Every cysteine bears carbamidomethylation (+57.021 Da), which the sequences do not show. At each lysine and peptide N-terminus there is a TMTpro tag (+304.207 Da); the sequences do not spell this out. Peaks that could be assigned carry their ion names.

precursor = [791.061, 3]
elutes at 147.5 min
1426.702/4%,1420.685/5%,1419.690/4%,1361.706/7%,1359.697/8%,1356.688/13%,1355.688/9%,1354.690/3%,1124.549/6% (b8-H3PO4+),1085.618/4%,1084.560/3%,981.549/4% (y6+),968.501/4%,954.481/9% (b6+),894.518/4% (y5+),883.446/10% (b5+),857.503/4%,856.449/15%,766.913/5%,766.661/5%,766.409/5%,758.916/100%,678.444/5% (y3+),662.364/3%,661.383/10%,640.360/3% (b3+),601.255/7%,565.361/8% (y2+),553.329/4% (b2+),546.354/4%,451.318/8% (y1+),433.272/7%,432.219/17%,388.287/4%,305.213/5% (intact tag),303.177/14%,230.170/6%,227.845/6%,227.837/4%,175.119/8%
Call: FTSQDAST[+79.9663]PASSELNK (likely); else FTSQDAS[+79.9663]TPASSELNK (long shot)
The peaks do not settle the modification site.
Source protein: Claspin (CLSPN, Q9HAW4) | Protein's organism: Homo sapiens | Precursor neutral mass: 2370.161 Da

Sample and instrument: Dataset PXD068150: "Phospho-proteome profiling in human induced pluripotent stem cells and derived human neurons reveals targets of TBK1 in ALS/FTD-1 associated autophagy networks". Sample organism: Homo sapiens. Experimental condition: method: TMTpro 18-plex, Orbitrap HCD MS2. Digestion: trypsin. Ions fragmented via HCD.